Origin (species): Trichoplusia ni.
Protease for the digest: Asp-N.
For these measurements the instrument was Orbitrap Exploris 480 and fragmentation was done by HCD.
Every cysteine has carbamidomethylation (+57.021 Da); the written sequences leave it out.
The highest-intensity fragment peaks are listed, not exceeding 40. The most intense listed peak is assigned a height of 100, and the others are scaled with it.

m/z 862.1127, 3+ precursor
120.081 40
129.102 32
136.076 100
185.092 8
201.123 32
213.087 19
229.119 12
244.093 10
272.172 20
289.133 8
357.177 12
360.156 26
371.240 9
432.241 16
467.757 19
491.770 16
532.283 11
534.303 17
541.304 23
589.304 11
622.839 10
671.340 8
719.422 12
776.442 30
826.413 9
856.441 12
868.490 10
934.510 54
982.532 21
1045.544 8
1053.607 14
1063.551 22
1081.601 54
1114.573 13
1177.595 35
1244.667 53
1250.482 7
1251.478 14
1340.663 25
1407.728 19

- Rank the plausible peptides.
  DLQLERINVYYNEASGGKYVPR 99%

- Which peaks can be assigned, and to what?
  272.172: y2 +PR; 371.240: y3 +V; 534.303: y4 +Y; 719.422: y6 +GK; 776.442: y7 +G; 432.241: y8++ +S; 934.510: y9 +A; 467.757: y9++; 1063.551: y10 +E; 532.283: y10++; 1177.595: y11 +N; 589.304: y11++; 1340.663: y12 +Y; 1114.573: y19++; 229.119: b2 +DL; 357.177: b3 +Q; 868.490: b7; 982.532: b8 +N; 491.770: b8++; 1081.601: b9 +V; 541.304: b9++; 1244.667: b10 +Y; 622.839: b10++; 1407.728: b11 +Y; 1045.544: y10-H2O; 201.123: a2; 1053.607: a9; 856.441: prec-NH3+++; 244.093: NE internal; 136.076: immonium Y

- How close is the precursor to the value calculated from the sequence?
  From the calculated m/z, 862.1100, an error of +3.1 ppm follows.